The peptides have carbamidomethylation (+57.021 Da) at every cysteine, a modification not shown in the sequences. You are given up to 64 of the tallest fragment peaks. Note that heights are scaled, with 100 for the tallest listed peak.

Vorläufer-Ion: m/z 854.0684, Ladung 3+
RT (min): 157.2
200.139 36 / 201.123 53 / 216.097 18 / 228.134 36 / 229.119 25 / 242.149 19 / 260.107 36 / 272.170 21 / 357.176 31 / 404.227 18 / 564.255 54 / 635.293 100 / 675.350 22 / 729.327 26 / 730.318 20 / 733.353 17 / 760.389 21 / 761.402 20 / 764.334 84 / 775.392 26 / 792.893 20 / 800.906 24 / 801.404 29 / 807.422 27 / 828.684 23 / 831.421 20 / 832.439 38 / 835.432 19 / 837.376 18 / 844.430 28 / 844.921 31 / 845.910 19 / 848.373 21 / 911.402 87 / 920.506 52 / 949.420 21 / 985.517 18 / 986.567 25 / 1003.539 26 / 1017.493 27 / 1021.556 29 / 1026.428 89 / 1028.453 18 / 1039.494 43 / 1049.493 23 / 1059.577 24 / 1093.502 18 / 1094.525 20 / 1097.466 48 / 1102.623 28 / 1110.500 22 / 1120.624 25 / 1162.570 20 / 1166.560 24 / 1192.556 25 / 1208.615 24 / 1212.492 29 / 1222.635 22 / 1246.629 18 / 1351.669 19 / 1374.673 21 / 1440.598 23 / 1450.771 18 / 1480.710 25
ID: GMALPHTVITVNNDADFEACQTR (99%)
Modified residues: only the fixed ones
Molecular formula: C107H170N32O37S2
Monoisotopic mass: 2559.1846 Da
Cleavages seen: 14 of 22
Observed mass: 2559.183 Da
Order not fixed by the main ion series: G1-A3, P5-V8, Q21-R23
Assigned peaks:
ion	m/z
y5	635.29
y8	1026.43
y7	911.40
y6	764.33
y4	564.26
internal-TV	201.12
b9	920.51
y9	1097.47
b3	260.11
b10	1021.56
y10	1212.49
b11-H2O	1102.62
b8	807.42
b10-H2O	1003.54
b11	1120.62
y12	1440.60
y19++	1094.53
y3	404.23

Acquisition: The sample: organism: Synechococcus; treatment: cyanophage infection. The digesting enzyme was trypsin. Spectra were acquired by HCD fragmentation; the instrument was Q Exactive.